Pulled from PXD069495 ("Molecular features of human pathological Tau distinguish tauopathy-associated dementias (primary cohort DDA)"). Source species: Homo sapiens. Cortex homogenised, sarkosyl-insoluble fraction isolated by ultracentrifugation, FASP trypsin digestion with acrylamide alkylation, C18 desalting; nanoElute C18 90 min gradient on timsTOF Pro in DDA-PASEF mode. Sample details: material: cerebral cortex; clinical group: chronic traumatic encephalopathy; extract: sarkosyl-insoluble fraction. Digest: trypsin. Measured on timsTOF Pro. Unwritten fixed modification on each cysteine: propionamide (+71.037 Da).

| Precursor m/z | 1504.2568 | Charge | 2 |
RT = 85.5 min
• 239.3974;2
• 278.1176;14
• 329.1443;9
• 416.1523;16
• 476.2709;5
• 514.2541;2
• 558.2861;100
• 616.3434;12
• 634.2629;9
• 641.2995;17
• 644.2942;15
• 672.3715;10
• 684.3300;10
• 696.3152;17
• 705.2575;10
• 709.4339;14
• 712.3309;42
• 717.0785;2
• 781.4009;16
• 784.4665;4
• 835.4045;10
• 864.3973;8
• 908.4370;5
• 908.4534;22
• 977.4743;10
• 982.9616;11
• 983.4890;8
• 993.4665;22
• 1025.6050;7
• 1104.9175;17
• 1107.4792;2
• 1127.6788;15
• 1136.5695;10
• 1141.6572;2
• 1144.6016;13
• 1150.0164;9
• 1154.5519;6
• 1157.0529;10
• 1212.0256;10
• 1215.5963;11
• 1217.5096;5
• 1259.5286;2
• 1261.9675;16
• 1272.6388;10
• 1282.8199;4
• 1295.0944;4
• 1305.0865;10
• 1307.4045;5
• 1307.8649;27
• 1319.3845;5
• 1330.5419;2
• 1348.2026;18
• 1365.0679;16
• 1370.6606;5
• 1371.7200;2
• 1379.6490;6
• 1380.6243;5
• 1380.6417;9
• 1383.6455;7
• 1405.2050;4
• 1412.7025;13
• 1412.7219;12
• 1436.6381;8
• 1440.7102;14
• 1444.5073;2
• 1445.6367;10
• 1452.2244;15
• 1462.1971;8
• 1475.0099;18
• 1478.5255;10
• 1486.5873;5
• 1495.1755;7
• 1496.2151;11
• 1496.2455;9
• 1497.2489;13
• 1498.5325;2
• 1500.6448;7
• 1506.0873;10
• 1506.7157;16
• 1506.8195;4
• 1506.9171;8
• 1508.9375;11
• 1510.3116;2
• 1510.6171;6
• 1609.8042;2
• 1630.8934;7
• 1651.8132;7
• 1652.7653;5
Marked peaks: y5 (558.29), b7 (712.33), b9 (908.45), y25++ (1348.20), b6 (641.30), y27-NH3++ (1452.22), b13 isotope (1380.64), b14 (1436.64), y9 (1025.61), b13 (1379.65), y7 (784.47)
Possible identities: {"SPQAQEAPVNIDEGLTGCTIQLLPAQDK": 0.90}
Modified residues: only the fixed ones
Theoretical neutral mass: 3006.4968 Da
Precursor error: +0.7 ppm
Explained intensity: 27%
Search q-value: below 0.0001
Protein: Microtubule-associated protein 1A (MAP1A, P78559)
Taxon: Homo sapiens